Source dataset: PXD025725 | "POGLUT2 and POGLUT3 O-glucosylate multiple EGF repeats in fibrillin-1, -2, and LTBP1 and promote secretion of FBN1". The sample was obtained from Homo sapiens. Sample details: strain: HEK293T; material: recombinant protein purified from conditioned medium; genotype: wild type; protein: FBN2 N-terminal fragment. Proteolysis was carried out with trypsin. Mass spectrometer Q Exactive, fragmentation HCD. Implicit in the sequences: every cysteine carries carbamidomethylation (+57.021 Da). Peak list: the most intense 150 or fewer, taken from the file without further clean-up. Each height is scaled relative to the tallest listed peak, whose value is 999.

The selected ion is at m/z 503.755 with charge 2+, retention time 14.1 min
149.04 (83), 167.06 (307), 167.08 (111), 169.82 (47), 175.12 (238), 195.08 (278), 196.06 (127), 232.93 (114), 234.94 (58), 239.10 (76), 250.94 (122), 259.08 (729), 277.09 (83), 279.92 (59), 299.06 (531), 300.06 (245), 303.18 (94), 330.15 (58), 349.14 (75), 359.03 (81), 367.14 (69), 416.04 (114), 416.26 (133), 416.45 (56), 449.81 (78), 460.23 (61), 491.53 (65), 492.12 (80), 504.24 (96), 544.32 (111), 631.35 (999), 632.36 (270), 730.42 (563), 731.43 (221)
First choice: EM(+15.99)VSQLQR [very strong, 99%]
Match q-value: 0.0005
Protein match: Stanniocalcin-2 (STC2, O76061)
Taxon: Homo sapiens
Peak identities: {"631.35": "y5", "259.08": "b2-18", "730.42": "y6", "632.36": "y5 13C", "175.12": "y1", "731.43": "y6 13C", "416.26": "y3", "544.32": "y4", "303.18": "y2", "277.09": "b2"}